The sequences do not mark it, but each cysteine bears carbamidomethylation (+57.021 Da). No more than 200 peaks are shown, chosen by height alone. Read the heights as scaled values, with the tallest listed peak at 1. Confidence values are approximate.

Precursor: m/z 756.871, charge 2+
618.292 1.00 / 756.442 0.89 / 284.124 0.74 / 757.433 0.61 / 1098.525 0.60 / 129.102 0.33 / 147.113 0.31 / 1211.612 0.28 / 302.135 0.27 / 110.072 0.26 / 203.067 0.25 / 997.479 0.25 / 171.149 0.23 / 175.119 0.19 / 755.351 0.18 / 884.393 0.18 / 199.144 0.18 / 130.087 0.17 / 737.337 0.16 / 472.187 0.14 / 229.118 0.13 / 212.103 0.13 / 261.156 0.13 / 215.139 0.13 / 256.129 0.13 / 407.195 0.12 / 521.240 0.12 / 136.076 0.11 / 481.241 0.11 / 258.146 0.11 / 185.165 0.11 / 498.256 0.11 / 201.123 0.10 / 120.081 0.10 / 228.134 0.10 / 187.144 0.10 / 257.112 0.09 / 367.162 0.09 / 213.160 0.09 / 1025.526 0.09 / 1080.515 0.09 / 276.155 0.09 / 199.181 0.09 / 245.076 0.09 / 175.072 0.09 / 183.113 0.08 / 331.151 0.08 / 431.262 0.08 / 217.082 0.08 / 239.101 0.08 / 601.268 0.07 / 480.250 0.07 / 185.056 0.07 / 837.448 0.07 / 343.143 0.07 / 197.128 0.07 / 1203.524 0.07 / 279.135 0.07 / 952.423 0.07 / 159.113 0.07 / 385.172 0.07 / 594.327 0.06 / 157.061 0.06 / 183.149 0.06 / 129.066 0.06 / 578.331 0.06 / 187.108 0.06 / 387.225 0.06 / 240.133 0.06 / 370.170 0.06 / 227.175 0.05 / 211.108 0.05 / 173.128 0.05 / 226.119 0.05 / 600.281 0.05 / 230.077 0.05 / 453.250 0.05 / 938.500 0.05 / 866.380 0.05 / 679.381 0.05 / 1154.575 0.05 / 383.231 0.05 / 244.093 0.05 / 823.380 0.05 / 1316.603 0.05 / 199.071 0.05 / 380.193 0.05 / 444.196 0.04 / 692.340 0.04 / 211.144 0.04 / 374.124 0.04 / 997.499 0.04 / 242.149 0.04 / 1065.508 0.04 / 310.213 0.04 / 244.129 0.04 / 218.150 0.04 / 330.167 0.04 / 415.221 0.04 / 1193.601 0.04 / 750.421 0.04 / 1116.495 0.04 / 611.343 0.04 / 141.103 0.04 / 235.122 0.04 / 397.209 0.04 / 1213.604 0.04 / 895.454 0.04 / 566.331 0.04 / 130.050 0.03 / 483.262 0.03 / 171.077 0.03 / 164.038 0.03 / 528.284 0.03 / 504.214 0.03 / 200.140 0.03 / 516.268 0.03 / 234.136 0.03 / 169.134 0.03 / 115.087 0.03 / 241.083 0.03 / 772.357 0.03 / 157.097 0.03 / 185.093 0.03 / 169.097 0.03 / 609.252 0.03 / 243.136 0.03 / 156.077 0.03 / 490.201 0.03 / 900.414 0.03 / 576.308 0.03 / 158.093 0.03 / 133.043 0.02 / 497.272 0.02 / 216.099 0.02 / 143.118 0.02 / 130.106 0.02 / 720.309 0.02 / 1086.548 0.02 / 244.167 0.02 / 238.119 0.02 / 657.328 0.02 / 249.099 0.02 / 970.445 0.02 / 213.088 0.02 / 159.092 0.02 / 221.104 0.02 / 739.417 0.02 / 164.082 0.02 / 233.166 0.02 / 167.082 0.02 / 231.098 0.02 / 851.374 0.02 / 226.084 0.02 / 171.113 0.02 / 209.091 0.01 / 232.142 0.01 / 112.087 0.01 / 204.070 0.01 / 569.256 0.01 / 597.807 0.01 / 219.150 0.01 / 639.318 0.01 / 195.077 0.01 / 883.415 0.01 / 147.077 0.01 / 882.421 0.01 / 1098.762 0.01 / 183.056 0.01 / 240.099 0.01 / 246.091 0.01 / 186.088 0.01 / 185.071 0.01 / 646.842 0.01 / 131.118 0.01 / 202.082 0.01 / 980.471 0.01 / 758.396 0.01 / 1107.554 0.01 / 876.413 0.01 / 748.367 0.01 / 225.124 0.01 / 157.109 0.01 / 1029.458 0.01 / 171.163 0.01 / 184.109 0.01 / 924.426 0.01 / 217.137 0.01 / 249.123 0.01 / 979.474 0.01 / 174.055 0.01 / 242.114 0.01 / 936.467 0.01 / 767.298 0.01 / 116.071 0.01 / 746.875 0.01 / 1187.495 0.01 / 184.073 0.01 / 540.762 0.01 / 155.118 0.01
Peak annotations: 110.072 [imm(H)], 129.102 [y1-H2O], 130.087 [y1-NH3], 130.106 [y1-H2O isotope], 147.113 [y1], 159.113 [SV-CO internal], 169.097 [SV-H2O internal], 175.072 [a2], 184.109 [PN-CO internal], 185.056 [b2-H2O], 185.165 [VL-CO internal], 187.108 [SV internal], 187.144 [LT-CO internal], 197.128 [LT-H2O internal], 203.067 [b2], 204.070 [b2 isotope], 212.103 [PN internal], 213.160 [VL internal], 215.139 [LT internal], 225.124 [LE-H2O internal], 243.136 [LE internal], 246.091 [NM internal], 258.146 [y2-H2O], 276.155 [y2], 284.124 [b3-H2O], 302.135 [b3], 343.143 [PNM internal], 380.193 [LEH internal], 387.225 [a4], 397.209 [b4-H2O], 407.195 [y3], 415.221 [b4], 472.187 [PNME internal], 481.241 [TLEH internal], 498.256 [b5-H2O], 504.214 [y4-NH3], 516.268 [b5], 521.240 [y4], 540.762 [y9-H2O²⁺], 600.281 [y5-H2O], 601.268 [y5-NH3], 611.343 [b6-H2O], 618.292 [y5], 646.842 [y11-H2O²⁺], 737.337 [y6-H2O], 866.380 [y7-H2O], 884.393 [y7], 895.454 [b8], 979.474 [y8-H2O], 980.471 [y8-H2O isotope], 997.479 [y8], 1080.515 [y9-H2O], 1098.525 [y9], 1193.601 [y10-H2O], 1211.612 [y10]
Peptide matches:
1. N[Deamidated]SVLTLEHPNMEK (confident, 98%)
PTMs: deamidation on N1
Formula: C64H105N17O23S
Calculated monoisotopic mass: 1511.7290 Da
Matched intensity: 49%
Bond coverage: 10 of 12
Measured neutral mass: 1511.727 Da

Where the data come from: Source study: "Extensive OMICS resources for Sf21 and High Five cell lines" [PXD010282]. Species in the dataset: Spodoptera frugiperda and Trichoplusia ni. Sample conditions: strain: Sf21; material: cells; extract: tryptic peptides, high pH reversed-phase prefractionated; method: MaxQuant Andromeda peak list, HCD FTMS. The protein sample was treated with trypsin for digestion. Fragments with a clear isotope pattern were recalculated as singly charged ions.